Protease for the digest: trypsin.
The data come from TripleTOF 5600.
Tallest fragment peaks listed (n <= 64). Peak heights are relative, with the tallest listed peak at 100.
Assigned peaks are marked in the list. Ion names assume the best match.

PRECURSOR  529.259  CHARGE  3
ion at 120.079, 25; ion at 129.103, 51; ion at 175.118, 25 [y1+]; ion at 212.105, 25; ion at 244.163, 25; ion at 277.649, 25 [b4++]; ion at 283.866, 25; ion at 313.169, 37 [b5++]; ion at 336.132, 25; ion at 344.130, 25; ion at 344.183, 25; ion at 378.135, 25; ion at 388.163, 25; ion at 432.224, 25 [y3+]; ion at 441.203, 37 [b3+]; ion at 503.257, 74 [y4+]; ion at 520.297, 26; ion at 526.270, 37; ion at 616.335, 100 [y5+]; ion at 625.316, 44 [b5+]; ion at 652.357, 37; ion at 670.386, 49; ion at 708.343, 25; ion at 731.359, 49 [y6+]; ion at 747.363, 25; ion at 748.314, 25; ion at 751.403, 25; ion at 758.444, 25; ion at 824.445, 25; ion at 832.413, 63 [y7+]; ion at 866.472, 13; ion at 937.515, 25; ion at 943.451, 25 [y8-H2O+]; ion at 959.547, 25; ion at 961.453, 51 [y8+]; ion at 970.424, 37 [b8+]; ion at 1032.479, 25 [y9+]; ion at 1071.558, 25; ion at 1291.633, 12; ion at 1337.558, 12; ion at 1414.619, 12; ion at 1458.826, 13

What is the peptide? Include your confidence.
#1 M[+15.9949]RHIAETDLAEQR (confidence 0.90)

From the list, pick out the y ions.
y1, y3, y4, y5, y6, y7, y8 and y9.